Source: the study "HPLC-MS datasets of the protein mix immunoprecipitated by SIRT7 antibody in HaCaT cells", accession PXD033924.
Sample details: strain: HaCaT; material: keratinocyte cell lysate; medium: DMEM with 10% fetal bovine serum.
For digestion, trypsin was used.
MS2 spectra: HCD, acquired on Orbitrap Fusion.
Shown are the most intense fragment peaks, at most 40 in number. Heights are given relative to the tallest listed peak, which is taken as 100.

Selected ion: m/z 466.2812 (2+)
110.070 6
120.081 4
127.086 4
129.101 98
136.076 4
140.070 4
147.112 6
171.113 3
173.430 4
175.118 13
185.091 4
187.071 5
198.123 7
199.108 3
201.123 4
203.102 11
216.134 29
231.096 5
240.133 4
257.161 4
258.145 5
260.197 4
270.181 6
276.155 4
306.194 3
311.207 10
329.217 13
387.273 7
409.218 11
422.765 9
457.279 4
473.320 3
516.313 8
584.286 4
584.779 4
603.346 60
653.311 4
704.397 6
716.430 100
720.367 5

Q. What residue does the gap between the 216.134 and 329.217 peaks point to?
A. gap=113.083; residue=leucine or isoleucine (L/I); residue mass=113.084

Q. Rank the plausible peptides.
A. SKLSEIVR [90%]; KSLSQQLK [5%]

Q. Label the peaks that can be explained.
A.
y1 175.118
b2-18 198.123
b2-17 199.108
internal-LS 201.123
b2 216.134
y2-17 257.161
b3-18 311.207
b3 329.217
y3 387.273
y7^2 422.765
prec-18^2 457.279
y4 516.313
y5 603.346
y6 716.430

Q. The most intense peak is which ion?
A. mz=716.430; ion=y6; description=the last 6 residues (LSEIVR), charge 1+